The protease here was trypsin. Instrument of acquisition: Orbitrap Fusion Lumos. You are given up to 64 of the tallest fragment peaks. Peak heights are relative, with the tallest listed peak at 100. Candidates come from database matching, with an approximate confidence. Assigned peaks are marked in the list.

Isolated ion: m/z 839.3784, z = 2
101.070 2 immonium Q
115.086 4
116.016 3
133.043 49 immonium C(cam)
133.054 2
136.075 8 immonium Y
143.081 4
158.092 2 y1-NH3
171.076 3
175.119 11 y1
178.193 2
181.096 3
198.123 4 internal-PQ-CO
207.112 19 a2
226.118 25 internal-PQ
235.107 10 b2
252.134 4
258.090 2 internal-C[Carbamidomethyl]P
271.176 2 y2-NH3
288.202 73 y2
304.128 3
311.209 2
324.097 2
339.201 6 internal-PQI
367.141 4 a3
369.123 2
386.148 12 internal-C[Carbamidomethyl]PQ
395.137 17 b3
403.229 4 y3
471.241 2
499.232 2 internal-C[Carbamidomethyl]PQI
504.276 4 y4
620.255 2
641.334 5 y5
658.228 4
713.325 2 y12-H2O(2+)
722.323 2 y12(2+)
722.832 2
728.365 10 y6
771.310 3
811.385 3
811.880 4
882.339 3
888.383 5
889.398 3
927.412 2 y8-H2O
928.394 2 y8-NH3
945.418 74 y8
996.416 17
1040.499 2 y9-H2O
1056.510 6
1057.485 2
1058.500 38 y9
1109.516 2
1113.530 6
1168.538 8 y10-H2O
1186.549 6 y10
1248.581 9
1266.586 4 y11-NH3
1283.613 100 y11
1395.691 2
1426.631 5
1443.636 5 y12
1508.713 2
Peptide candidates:
1) AYC[Carbamidomethyl]PQIGC[Carbamidomethyl]SHTDIR	high, 99%
Elemental formula: C69H108N22O23S2; Theoretical neutral mass: 1676.7399 Da; Bond coverage: 11 of 13; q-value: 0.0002; Measured neutral mass: 1676.742 Da; Residues the ladder does not order: A1-Y2, G7-C8